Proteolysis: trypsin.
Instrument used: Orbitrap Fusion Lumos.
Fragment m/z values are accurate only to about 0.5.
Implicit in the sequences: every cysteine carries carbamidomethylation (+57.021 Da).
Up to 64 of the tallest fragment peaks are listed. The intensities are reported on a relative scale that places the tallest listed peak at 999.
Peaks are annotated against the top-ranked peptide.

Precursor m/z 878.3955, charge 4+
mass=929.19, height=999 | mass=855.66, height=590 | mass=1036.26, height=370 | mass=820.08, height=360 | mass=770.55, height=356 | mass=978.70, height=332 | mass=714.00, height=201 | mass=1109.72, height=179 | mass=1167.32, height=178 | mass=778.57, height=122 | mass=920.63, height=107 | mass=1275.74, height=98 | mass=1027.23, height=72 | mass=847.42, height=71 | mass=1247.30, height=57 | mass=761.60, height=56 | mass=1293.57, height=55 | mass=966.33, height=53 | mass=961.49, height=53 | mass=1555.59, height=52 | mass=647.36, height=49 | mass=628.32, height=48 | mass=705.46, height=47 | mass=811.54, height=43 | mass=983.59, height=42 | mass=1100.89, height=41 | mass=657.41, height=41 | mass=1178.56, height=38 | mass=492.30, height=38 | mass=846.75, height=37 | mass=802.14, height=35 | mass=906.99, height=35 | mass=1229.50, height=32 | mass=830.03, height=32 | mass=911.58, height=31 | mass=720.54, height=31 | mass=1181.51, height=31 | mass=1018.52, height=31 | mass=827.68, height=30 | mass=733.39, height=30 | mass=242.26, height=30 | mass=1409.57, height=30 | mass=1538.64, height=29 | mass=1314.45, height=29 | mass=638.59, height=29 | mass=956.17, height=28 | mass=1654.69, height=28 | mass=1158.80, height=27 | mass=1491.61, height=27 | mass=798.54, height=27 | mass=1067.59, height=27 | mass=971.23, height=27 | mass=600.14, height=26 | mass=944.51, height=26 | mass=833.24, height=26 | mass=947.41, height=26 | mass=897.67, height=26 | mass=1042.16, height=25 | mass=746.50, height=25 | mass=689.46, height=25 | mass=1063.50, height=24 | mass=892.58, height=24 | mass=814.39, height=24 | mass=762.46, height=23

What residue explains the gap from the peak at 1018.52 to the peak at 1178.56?
gap=160.04; residue=cysteine (C) with carbamidomethylation; residue mass=160.03

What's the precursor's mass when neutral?
(m/z − 1.00728) × 4 = 3509.553 Da.

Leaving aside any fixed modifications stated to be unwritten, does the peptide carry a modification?
Yep: oxidation on M7.

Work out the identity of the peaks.
y4	628.32
y7	983.59
y7++	492.30
y11++	714.00
y12++	770.55
y13++	820.08
y14++	855.66
y15++	929.19
y16++	978.70
y17++	1036.26
y18++	1109.72
y19++	1167.32
y20++	1247.30
y21++	1275.74
y25++	1491.61
b2	242.26
b7	733.39
b8	847.42
b9	961.49
b10	1018.52
b11	1178.56
b12	1293.57
b14	1555.59
b15	1654.69
y8-NH3	1067.59
y9-NH3	1181.51
b9-NH3	944.51
b14-NH3	1538.64
b14++ or y19+++	778.57

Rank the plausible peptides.
IKASEGM(ox)NNGCDFDVFAVINNNTPEEHRCR
Chance of being right: 99%
Next best: none found